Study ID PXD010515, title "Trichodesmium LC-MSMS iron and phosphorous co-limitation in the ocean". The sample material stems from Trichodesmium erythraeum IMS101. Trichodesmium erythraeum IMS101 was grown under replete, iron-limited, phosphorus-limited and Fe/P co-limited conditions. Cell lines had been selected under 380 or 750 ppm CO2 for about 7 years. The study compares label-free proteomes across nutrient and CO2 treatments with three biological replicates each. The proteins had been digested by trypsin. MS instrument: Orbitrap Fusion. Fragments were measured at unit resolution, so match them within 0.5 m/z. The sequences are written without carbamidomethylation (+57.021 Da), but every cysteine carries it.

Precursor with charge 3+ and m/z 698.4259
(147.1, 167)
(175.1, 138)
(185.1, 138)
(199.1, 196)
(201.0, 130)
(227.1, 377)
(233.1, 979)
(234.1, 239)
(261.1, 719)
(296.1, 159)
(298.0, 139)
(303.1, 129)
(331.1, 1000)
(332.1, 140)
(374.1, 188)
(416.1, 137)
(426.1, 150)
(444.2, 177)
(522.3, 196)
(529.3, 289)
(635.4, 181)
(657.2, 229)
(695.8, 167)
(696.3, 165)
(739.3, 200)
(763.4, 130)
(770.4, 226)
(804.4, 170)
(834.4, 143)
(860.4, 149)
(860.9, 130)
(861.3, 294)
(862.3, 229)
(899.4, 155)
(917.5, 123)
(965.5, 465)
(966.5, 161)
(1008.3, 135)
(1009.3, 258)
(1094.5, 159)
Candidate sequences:
1. LFLLESPEAKPVVILLPSK (0.99)
PTMs: none; Formula: C101H169N21O26; Theoretical neutral mass: 2092.2548 Da; Mass error: +0.5 ppm; Backbone bonds with an ion: 10 of 18; Protein: Peptidase M50 (Tery_0417, Q119E4); Residues whose order the peaks leave open: L1-F2, P7-K10, P11-L15
Peak identities:
- 147.1: y_1 +K
- 234.1: y_2 +S
- 331.1: y_3 +P
- 444.2: y_4 +L
- 965.5: y_9
- 695.8: y_13++
- 739.3: y_14++ +S
- 804.4: y_15++ +E
- 860.4: y_16++ +L
- 917.5: y_17++ +L
- 261.1: b_2 +LF
- 374.1: b_3 +L
- 233.1: a_2
- 966.5: y_9 M+1